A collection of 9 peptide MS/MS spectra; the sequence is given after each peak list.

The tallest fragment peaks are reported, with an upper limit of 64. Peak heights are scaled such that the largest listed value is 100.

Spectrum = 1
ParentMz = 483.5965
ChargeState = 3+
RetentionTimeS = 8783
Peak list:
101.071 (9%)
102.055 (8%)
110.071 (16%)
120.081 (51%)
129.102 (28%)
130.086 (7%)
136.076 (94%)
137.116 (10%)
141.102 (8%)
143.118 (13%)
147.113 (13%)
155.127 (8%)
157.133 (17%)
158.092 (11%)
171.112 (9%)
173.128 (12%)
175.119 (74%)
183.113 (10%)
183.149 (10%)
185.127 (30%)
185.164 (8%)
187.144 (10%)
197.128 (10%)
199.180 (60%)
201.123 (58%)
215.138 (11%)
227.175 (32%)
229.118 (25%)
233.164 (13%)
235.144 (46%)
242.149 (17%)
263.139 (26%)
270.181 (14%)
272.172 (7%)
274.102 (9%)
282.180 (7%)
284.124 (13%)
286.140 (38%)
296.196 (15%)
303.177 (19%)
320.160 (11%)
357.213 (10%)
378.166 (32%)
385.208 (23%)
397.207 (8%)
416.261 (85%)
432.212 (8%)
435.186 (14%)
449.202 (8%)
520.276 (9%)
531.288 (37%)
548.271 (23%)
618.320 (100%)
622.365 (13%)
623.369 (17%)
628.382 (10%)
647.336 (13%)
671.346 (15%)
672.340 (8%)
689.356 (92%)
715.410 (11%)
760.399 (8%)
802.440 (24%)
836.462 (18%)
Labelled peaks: 175.119 y1+, 303.177 y2+, 416.261 y3+, 531.288 y4+, 618.320 y5+, 689.356 y6+, 802.440 y7+, 263.139 b2+, 378.166 b3+, 548.271 b5+, 647.336 b6+, 158.092 y1-NH3+, 671.346 y6-H2O+, 235.144 a2+, 520.276 a5+, 143.118 internal-IG-CO, 157.133 internal-LA-CO, 171.112 internal-IG, 185.127 internal-LA, 201.123 internal-DI-CO, 229.118 internal-DI, 242.149 internal-LQ, 270.181 internal-IGV, 274.102 internal-ASD, 286.140 internal-DIG, 385.208 internal-VDIG, 101.071 imm(Q), 136.076 imm(Y)
Match: YVDIGVLASDLQR (near certain)
From protein: Nuclear valosin-containing protein-like (NVL, O15381); Residues: 29-41; Observed mass: 1447.768 Da

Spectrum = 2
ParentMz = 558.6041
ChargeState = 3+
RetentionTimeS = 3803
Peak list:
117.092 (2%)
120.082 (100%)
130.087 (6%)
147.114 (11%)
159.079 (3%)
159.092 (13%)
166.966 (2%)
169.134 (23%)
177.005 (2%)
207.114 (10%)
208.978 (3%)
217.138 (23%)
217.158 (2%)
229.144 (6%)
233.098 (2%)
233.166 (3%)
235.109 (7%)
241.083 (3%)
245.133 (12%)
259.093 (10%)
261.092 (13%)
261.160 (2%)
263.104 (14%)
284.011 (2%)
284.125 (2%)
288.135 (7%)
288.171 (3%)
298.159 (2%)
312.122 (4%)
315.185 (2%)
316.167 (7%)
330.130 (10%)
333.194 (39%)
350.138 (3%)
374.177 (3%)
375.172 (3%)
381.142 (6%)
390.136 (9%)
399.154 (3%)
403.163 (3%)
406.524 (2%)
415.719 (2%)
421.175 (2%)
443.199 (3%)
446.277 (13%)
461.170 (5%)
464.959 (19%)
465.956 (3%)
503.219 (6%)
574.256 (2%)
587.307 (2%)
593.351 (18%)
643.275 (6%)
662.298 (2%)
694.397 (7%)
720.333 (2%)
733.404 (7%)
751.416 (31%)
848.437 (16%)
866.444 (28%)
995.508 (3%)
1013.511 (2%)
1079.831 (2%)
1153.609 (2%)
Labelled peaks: 147.114 y1+, 333.194 y2+, 446.277 y3+, 593.351 y4+, 694.397 y5+, 751.416 y6+, 866.444 y7+, 1013.511 y8+, 245.133 b2+, 374.177 b3+, 503.219 b4+, 574.256 b5+, 130.087 y1-NH3+, 315.185 y2-H2O+, 316.167 y2-NH3+, 733.404 y6-H2O+, 848.437 y7-H2O+, 995.508 y8-H2O+, 643.275 b6-H2O+, 217.138 a2+, 207.114 internal-SF-CO, 233.098 internal-ME-CO, 233.166 internal-FL-CO, 235.109 internal-SF, 241.083 internal-EE-H2O, 259.093 internal-EE, 261.092 internal-ME, 261.160 internal-FL, 263.104 internal-FD, 312.122 internal-EEA-H2O, 330.130 internal-EEA, 350.138 internal-SFD, 390.136 internal-MEE, 421.175 internal-ASFD, 461.170 internal-MEEA, 120.082 imm(F), 159.092 imm(W)
Match: LMEEASFDGTFLWK (near certain)
From protein: TNF receptor-associated factor 1 (TRAF1, Q13077); Residues: 259-272; Observed mass: 1672.790 Da

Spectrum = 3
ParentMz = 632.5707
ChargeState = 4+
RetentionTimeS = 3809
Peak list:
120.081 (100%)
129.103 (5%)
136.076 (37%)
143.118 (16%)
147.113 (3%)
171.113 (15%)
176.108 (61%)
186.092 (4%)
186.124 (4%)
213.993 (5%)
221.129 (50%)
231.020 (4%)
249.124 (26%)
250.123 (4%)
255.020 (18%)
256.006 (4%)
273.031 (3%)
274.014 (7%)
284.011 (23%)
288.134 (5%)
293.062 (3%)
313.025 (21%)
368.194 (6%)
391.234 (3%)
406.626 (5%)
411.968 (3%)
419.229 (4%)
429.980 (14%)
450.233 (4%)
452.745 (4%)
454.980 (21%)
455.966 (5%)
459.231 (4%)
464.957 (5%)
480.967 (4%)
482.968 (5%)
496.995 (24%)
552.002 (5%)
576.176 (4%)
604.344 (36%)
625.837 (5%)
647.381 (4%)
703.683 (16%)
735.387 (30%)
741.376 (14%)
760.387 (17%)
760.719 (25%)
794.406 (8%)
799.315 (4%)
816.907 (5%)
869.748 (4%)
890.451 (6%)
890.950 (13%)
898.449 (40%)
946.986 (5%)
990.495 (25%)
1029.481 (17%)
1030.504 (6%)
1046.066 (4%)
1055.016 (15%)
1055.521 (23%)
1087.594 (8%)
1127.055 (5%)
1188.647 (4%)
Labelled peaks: 147.113 y1+, 604.344 y6+, 735.387 y7+, 368.194 y7++, 898.449 y8+, 1029.481 y9+, 816.907 y14++, 890.451 y15++, 946.986 y16++, 990.495 y17++, 741.376 y19+++, 760.387 y20+++, 249.124 b2+, 419.229 b4+, 1055.016 b18++, 703.683 b18+++, 129.103 y1-H2O+, 186.124 y2-H2O+, 288.134 b3-H2O+, 221.129 a2+, 391.234 a4+, 143.118 internal-GL-CO, 171.113 internal-GL, 120.081 imm(F), 136.076 imm(Y), 760.719 y20+++ isotope, 890.950 y15++ isotope, 1055.521 b18++ isotope
Match: FTGLESIFRAVNYMYMGKNTGK (near certain)
From protein: Prostaglandin reductase 3 (PTGR3, Q8N4Q0); Residues: 343-364; Observed mass: 2526.254 Da

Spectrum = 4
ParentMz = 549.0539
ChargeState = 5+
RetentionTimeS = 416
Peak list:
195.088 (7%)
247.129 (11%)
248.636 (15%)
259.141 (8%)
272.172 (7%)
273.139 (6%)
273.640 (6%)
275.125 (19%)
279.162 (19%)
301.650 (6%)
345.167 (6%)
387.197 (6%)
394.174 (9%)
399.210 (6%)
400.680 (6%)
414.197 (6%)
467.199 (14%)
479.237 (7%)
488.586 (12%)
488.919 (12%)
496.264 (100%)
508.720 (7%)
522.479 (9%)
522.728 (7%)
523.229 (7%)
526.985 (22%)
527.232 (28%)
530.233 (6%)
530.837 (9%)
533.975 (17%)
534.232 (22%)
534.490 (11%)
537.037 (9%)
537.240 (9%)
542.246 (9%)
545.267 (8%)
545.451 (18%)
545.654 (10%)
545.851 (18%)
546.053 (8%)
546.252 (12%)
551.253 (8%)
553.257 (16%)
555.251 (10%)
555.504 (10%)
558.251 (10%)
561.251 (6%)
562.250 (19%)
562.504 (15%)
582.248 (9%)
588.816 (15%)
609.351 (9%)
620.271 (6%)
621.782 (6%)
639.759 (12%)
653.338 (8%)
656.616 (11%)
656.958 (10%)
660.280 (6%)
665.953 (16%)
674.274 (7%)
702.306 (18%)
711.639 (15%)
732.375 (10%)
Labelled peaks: 399.210 y3+, 496.264 y4+, 248.636 y4++, 609.351 y5+, 588.816 y9++, 653.338 y10++, 732.375 y12++, 488.586 y12+++, 195.088 b2+, 545.267 b5+, 273.139 b5++, 301.650 b6++, 345.167 b7++, 467.199 b9++, 582.248 b11++, 639.759 b12++, 620.271 b17+++, 665.953 b18+++, 711.639 b19+++, 479.237 y4-NH3+, 400.680 b8-H2O++, 508.720 b10-H2O++, 674.274 b13-H2O++, 545.451 prec-H2O^5, 545.654 prec-NH3^5, 247.129 internal-HH-CO, 275.125 internal-HH, 488.919 y12+++ isotope, 545.851 prec-NH3^5 isotope, 546.053 prec-NH3^5 2nd isotope, 546.252 prec-NH3^5 3rd isotope
Match: GHRGHGSEDTEDSAEHRHHLPSHR (near certain)
From protein: Sarcoplasmic reticulum histidine-rich calcium-binding protein (HRC, P23327); Residues: 133-156; Observed mass: 2740.233 Da

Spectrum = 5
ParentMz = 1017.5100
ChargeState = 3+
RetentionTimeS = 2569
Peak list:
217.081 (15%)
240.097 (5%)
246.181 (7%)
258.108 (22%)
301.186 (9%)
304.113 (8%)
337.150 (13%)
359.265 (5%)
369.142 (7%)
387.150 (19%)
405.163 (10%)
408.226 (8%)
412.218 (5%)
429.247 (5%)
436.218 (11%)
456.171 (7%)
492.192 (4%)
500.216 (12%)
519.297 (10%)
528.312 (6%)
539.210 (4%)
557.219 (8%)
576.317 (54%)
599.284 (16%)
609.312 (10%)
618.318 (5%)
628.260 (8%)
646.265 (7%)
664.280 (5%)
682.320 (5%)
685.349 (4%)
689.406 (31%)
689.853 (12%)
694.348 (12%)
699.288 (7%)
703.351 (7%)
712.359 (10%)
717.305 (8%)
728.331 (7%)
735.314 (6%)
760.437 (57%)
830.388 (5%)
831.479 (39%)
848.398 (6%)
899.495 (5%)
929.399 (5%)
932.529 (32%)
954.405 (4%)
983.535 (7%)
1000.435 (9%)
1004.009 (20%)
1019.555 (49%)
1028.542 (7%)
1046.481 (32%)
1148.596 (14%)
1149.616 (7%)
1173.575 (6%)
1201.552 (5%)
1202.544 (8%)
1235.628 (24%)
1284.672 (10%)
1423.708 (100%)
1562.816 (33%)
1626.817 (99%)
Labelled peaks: 246.181 y2+, 359.265 y3+, 519.297 y4+, 576.317 y5+, 689.406 y6+, 760.437 y7+, 831.479 y8+, 932.529 y9+, 1019.555 y10+, 1148.596 y11+, 1235.628 y12+, 618.318 y12++, 1423.708 y14+, 712.359 y14++, 609.312 y12-H2O++, 703.351 y14-H2O++, 217.081 internal-SE, 304.113 internal-SES, 405.163 internal-STSE, 429.247 internal-FPLA
Match: (+42.01)-STKGPSVFPLAPC(+57.02)SRSTSESTAALGC(+57.02)LVK (very likely); else STK(+42.01)GPSVFPLAPC(+57.02)SRSTSESTAALGC(+57.02)LVK (long shot)
Positional isomers that this scan does not fully resolve.
Observed mass: 3049.508 Da

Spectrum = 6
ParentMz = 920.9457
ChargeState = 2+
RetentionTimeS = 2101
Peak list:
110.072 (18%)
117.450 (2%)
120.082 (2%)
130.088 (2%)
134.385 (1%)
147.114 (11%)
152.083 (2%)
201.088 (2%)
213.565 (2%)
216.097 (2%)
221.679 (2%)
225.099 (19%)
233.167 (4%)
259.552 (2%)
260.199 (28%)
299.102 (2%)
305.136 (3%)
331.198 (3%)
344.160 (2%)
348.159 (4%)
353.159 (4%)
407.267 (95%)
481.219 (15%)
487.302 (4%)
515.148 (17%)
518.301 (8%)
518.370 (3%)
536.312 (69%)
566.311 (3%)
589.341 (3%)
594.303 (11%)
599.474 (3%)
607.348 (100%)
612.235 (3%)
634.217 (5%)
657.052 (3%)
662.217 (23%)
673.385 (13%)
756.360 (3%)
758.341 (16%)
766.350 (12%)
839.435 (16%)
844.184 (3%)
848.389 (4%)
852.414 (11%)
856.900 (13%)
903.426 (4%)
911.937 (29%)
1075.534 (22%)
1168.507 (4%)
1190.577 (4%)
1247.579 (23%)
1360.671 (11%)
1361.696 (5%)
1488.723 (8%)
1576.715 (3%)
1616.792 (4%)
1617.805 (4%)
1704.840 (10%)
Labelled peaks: 147.114 y1+, 331.198 y3+, 487.302 y4+, 673.385 y5+, 1075.534 y8+, 1190.577 y9+, 1247.579 y10+, 1360.671 y11+, 1488.723 y12+, 1616.792 y13+, 852.414 y14++, 225.099 b2+, 353.159 b3+, 481.219 b4+, 594.303 b5+, 766.350 b7+, 1168.507 b10+, 130.088 y1-NH3+, 566.311 a5+, 911.937 prec-H2O++, 344.160 internal-SQQ, 110.072 imm(H), 1617.805 y13+ isotope
Match: HSQQIGDSWEWRPSK (near certain)
From protein: Ubiquitin-like-conjugating enzyme ATG10 (ATG10, Q9H0Y0); Residues: 22-36; Observed mass: 1839.877 Da

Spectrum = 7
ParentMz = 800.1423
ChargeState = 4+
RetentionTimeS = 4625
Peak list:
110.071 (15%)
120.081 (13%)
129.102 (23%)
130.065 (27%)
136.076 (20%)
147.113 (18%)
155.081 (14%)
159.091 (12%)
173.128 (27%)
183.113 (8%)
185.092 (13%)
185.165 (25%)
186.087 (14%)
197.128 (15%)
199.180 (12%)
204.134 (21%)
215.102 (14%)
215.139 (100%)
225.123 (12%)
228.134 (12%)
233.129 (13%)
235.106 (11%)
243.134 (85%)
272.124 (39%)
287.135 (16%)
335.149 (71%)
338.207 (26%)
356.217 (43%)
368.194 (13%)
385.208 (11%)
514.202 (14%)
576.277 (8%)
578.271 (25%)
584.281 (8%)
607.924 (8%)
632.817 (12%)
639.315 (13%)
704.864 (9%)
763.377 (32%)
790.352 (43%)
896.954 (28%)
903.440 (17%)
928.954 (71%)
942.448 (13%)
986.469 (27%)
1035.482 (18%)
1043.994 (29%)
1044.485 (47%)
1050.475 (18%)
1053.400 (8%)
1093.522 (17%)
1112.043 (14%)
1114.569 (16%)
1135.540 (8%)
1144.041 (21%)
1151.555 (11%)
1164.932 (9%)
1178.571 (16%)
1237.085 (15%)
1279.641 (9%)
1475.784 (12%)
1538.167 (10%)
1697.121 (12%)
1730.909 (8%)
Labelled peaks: 335.149 y2+, 578.271 y4+, 790.352 y6+, 903.440 y7+, 1050.475 y8+, 1178.571 y9+, 639.315 y10++, 763.377 y12++, 928.954 y15++, 986.469 y16++, 1043.994 y17++, 1093.522 y18++, 1144.041 y19++, 243.134 b2+, 356.217 b3+, 1114.569 y9-CH4SO+, 896.954 y15-CH4SO++, 1112.043 y19-CH4SO++, 1135.540 y19-NH3++, 225.123 b2-H2O+, 338.207 b3-H2O+, 215.139 a2+, 186.087 internal-GQ, 215.102 internal-DV, 235.106 internal-YA, 272.124 internal-VGD, 287.135 internal-GQT, 385.208 internal-LVGD, 120.081 imm(F), 136.076 imm(Y)
Match: EILVGDVGQTVDDPYATFVKM(+15.99)LPDKDC(+57.02)R (near certain)
From protein: Cofilin-1 (CFL1, P23528); Residues: 54-81; Observed mass: 3196.540 Da

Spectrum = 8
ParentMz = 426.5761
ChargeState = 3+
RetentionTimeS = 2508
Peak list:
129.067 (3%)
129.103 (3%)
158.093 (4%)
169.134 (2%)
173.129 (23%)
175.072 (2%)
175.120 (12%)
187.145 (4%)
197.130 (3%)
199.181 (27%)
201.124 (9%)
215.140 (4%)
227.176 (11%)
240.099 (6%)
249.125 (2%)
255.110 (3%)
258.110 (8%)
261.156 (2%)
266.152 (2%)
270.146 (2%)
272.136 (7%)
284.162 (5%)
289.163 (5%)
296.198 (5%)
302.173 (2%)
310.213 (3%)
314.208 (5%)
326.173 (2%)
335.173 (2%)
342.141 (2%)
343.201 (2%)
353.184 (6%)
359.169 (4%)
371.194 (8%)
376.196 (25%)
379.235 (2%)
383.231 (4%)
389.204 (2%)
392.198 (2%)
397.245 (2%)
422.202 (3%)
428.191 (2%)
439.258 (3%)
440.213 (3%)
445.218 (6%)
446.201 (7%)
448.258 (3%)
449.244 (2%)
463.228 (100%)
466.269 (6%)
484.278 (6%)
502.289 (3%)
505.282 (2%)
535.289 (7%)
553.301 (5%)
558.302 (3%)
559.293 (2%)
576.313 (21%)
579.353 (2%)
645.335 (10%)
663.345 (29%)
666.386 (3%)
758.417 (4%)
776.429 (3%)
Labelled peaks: 175.120 y1+, 289.163 y2+, 376.196 y3+, 463.228 y4+, 576.313 y5+, 663.345 y6+, 776.429 y7+, 227.176 b2+, 314.208 b3+, 502.289 b5+, 158.093 y1-NH3+, 272.136 y2-NH3+, 359.169 y3-NH3+, 445.218 y4-H2O+, 446.201 y4-NH3+, 558.302 y5-H2O+, 645.335 y6-H2O+, 758.417 y7-H2O+, 296.198 b3-H2O+, 383.231 b4-H2O+, 484.278 b5-H2O+, 199.181 a2+, 173.129 internal-LS-CO, 175.072 internal-SS, 187.145 internal-TL-CO, 197.130 internal-TL-H2O, 201.124 internal-LS, 215.140 internal-TL, 284.162 internal-STL-H2O, 302.173 internal-STL, 389.204 internal-LSST
Match: LLSSTLSLSSNR (near certain)
From protein: Outer dense fiber protein 4 (ODF4, Q2M2E3); Residues: 45-56; Observed mass: 1276.706 Da

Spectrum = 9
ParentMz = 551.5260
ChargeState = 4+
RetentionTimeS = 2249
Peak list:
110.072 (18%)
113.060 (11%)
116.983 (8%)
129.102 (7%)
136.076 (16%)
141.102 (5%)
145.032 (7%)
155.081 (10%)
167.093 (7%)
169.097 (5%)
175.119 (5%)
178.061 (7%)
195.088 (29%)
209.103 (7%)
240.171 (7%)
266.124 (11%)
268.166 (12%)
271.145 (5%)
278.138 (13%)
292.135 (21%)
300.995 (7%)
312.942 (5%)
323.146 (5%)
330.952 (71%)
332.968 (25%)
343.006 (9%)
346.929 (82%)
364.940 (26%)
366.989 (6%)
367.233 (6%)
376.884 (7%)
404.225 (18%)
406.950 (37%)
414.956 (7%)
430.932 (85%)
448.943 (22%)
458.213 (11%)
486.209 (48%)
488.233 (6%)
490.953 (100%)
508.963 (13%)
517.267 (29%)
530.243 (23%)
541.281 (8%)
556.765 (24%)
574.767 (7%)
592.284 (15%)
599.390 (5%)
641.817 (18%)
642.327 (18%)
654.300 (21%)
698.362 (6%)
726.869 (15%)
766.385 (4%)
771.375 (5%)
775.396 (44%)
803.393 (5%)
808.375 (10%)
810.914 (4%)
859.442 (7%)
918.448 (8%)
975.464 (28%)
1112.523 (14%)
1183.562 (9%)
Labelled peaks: 175.119 y1+, 404.225 y4+, 541.281 y5+, 271.145 y5++, 642.327 y6+, 771.375 y7+, 918.448 y8+, 975.464 y9+, 488.233 y9++, 1112.523 y10+, 556.765 y10++, 1183.562 y11+, 592.284 y11++, 641.817 y12++, 698.362 y13++, 726.869 y14++, 775.396 y15++, 517.267 y15+++, 810.914 y16++, 859.442 y17++, 195.088 b2+, 266.124 b3+, 323.146 b4+, 486.209 b5+, 292.135 b6++, 654.300 b7+, 808.375 b9+, 766.385 y15-H2O++, 167.093 a2+, 458.213 a5+, 141.102 internal-PA-CO, 155.081 internal-PG, 169.097 internal-PA, 209.103 internal-HA, 268.166 internal-PGI, 367.233 internal-PGIV, 110.072 imm(H), 136.076 imm(Y)
Match: GHAGYPAPGIVAHGFETHGTAR (near certain)
From protein: Putative uncharacterized protein MRGPRG-AS1 (MRGPRG-AS1, Q2M3A8); Residues: 22-43; Observed mass: 2202.075 Da

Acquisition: The sample originates from Homo sapiens. The proteins underwent trypsin digestion. Frag. method: HCD.